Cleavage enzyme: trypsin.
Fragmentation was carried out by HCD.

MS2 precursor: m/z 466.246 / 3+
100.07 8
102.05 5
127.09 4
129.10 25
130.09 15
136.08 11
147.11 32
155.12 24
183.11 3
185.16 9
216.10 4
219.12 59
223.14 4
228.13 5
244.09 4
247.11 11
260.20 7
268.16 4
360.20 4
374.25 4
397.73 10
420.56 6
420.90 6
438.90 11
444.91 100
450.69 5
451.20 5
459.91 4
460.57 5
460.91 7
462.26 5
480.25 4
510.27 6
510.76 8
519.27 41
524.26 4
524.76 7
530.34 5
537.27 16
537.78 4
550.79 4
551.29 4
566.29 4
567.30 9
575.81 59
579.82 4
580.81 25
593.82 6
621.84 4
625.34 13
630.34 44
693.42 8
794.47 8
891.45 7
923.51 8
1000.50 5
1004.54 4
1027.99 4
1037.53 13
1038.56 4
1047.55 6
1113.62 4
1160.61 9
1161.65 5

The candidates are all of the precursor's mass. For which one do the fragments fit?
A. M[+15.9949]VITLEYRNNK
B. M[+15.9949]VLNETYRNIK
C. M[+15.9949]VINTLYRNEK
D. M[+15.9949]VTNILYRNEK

B, namely M[+15.9949]VLNETYRNIK. Totals of matched b and y ions: 7 for A, 12 for B, 8 for C and 4 for D.

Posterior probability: 99%
What each peak is: 102.05 is immonium E; 129.10 is y1-H2O; 130.09 is y1-NH3; 136.08 is immonium Y; 147.11 is y1; 183.11 is b2-CH4SO; 216.10 is internal NE-CO; 219.12 is a2; 228.13 is internal LN; 244.09 is internal NE; 247.11 is b2; 260.20 is y2; 360.20 is b3; 374.25 is y3; 397.73 is y6^2; 444.91 is prec-CH4SO^3; 460.57 is prec-NH3^3; 460.91 is prec-NH3^3 13C; 462.26 is y7^2; 510.27 is y8-H2O^2; 510.76 is y8-NH3^2; 519.27 is y8^2; 530.34 is y4; 567.30 is y9-NH3^2; 575.81 is y9^2; 625.34 is y10^2; 1037.53 is y8